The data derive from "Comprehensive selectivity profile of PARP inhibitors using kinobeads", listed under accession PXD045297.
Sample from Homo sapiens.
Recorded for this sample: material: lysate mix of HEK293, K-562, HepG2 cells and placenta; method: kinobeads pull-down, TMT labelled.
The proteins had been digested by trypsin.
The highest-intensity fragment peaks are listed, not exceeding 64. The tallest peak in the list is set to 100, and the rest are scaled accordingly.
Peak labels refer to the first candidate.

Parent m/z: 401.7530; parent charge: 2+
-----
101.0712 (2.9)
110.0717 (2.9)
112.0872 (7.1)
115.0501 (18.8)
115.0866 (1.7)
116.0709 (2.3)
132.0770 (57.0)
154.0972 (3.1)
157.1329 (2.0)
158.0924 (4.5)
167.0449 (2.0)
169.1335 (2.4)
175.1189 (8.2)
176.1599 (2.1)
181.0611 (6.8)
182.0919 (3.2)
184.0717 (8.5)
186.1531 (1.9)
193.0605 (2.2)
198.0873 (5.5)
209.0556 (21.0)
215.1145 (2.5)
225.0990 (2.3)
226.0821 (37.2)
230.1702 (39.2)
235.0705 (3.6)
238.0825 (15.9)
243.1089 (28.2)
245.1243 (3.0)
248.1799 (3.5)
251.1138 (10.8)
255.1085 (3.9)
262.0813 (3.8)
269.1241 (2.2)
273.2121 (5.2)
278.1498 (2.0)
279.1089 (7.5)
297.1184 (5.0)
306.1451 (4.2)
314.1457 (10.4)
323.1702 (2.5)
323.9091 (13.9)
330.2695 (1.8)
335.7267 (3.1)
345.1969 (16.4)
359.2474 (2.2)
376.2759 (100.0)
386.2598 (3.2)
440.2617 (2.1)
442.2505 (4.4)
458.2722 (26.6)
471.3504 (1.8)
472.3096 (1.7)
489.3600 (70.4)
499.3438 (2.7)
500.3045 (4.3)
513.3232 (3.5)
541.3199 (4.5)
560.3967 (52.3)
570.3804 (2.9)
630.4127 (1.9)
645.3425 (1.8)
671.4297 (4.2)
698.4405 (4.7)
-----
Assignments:
- 376.2759: y1 +K[TMT6plex]
- 489.3600: y2 +L
- 560.3967: y3 +A
- 115.0501: b2 +GG
- 243.1089: b4 +GA
- 314.1457: b5 +A
- 359.2474: y1-NH3
- 471.3504: y2-H2O
- 671.4297: y5-NH3
- 225.0990: b4-H2O
- 215.1145: a4
- 230.1702: tag ion
Proposed peptides:
  GGGAALK[TMT6plex] (85%)
Modifications: a TMT 6/10/11-plex tag on K7; Chemical formula: C32[13C]4H64N9[15N]O10; Calculated monoisotopic mass: 801.4911 Da; Precursor error: +0.4 ppm; Intensity explained: 48%; Bonds covered: 4 of 6; Protein match: Histone-lysine N-methyltransferase, H3 lysine-36 specific (NSD1, Q96L73); Location: 1536-1542; Taxon: Homo sapiens